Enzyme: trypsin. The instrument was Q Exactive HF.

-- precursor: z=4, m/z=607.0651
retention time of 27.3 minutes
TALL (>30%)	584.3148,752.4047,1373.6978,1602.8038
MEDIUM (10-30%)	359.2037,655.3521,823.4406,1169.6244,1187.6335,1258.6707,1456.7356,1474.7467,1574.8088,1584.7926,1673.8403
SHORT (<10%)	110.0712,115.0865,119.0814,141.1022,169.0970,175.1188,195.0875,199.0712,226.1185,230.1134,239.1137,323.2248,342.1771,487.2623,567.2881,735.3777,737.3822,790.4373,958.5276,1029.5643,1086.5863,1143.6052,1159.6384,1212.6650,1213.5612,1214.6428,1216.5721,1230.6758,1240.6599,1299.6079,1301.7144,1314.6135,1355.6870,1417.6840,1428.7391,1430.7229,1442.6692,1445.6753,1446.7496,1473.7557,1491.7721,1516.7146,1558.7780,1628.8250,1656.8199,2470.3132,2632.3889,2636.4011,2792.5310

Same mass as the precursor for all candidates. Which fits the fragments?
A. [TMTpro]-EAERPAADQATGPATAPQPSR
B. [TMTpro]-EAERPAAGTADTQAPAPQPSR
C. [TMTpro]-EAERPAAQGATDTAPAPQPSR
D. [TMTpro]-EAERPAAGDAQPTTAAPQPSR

[TMTpro]-EAERPAAGTADTQAPAPQPSR, choice B. Matched fragment ions of the b and y series: 8 for A, 17 for B, 13 for C and 9 for D.

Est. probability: 0.99
Ion assignments: y7 at 752.4047 | b11 at 1373.6978 | y5 at 584.3148 | b13 at 1602.8038 | b10 at 1258.6707 | b12 at 1474.7467 | b9 at 1187.6335 | b12-H2O at 1456.7356 | b9-H2O at 1169.6244 | b14 at 1673.8403 | a13 at 1574.8088 | y3 at 359.2037 | y8 at 823.4406 | y6 at 655.3521 | b13-H2O at 1584.7926 | int PA-CO at 141.1022 | b8 at 1086.5863 | a10 at 1230.6758 | int PA at 169.0970 | int PQ at 226.1185 | a12 at 1446.7496 | y3-NH3 at 342.1771 | a9 at 1159.6384 | b11-H2O at 1355.6870 | y5-NH3 at 567.2881 | b7 at 1029.5643 | y1 at 175.1188 | b10-H2O at 1240.6599 | int TQ at 230.1134 | b4 at 790.4373 | y7-NH3 at 735.3777 | y4 at 487.2623 | b14-NH3 at 1656.8199 | b6 at 958.5276